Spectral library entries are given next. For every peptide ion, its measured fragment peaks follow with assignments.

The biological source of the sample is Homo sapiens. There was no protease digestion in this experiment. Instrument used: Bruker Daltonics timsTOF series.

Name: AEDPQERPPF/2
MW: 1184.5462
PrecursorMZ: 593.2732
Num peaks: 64
316.111 17 b3
336.655 17
360.182 35 y3
397.174 19
413.680 17 b7 2+
414.208 25 internal QER
418.206 16
427.195 38 y7-NH3 2+
436.225 73
441.218 28
455.141 21
470.171 22
475.716 63
484.232 30 y8-H2O 2+
493.234 118 y8 2+
502.225 21 b9-NH3 2+
511.250 24 internal PQER
516.286 89 y4
525.240 18
579.812 20
601.184 21
612.300 21
627.290 37
631.270 19
641.283 16
645.333 208 y5
670.255 23 b6
679.315 28
755.370 41 y6-H2O
756.356 25 y6-NH3
757.362 42
758.335 18
773.176 16
773.390 178 y6
776.339 19
784.351 21
786.350 17
789.393 17
794.353 24
796.369 17
802.390 22
811.343 23
819.336 17
826.363 60 b7
829.391 20
832.439 16
853.388 23 y7-NH3
856.342 20
865.389 17
870.440 999 y7
886.352 24
888.359 16
908.444 38
918.414 26
976.464 44
985.468 302 y8
992.425 17
995.440 32
1096.490 29 y9-H2O
1114.494 53 y9
1123.478 75
1165.557 48
1167.552 74
1185.541 160 precursor
Estimated confidence: 99%